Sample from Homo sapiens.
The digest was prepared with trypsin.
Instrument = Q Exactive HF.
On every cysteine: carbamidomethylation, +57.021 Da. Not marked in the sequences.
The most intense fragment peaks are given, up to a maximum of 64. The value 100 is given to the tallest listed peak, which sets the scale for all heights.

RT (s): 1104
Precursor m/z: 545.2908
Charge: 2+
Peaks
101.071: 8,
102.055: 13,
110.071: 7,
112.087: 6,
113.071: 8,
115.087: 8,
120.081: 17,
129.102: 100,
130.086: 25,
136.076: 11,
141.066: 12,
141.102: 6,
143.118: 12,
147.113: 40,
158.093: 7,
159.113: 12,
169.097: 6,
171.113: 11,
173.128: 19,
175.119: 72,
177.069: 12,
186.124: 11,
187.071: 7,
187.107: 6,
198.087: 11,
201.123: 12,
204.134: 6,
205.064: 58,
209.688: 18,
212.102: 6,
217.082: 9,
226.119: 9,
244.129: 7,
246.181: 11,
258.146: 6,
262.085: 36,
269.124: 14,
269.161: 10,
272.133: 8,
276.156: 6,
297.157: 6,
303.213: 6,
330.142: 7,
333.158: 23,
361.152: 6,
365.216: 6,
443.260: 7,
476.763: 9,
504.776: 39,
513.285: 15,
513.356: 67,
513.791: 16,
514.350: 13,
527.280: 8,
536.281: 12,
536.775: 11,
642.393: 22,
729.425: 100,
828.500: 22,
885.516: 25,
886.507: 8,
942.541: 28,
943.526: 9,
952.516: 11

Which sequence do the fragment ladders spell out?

The neutral mass of the precursor (m/z 545.2908, 2+) is 1088.567 Da.

The y ladder begins at 19.018 (water plus a proton) and is read from the C-terminus:
y1 175.119: +156.101 = R
y2 303.213: +128.094 = K
y4 513.356: +210.143 = a gap that may be L/I + P (this step gives no order)
y5 642.393: +129.037 = E
y6 729.425: +87.032 = S
y7 828.500: +99.075 = V
y8 885.516: +57.016 = G
y9 942.541: +57.025 = G
From the final y ion to the whole peptide (MH+): 147.03 = M(+15.99)

Start at 1.007 (a proton) and follow the b series from the N-terminus:
b2 205.064: +204.057 = a gap that may be G + M(+15.99) (this step gives no order)
b3 262.085: +57.021 = G
b4 361.152: +99.067 = V

Reading, N- to C-terminus: M[+15.9949]GGVSE[210.143 Da]KR (unresolved stretches are given as masses).

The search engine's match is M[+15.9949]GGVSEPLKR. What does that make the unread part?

210.143 = PL (calculated 210.137)
The peptide's calculated mass is 1088.565 Da.

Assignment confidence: very high, 99%
What each peak is: 102.055 E immonium; 112.087 R-NH3 immonium; 141.066 b2-CH4SO+; 158.093 y1-NH3+; 159.113 int(VS-CO); 169.097 int(VS-H2O); 175.119 y1+; 177.069 a2+; 187.107 int(VS); 198.087 b3-CH4SO+; 205.064 b2+; 217.082 int(SE); 226.119 int(GVS-H2O); 244.129 int(GVS); 262.085 b3+; 297.157 b4-CH4SO+; 303.213 y2+; 333.158 a4+; 361.152 b4+; 365.216 y6++; 443.260 y8++; 513.356 y4+; 536.281 precursor-H2O++; 536.775 precursor-NH3++; 642.393 y5+; 729.425 y6+; 828.500 y7+; 885.516 y8+; 942.541 y9+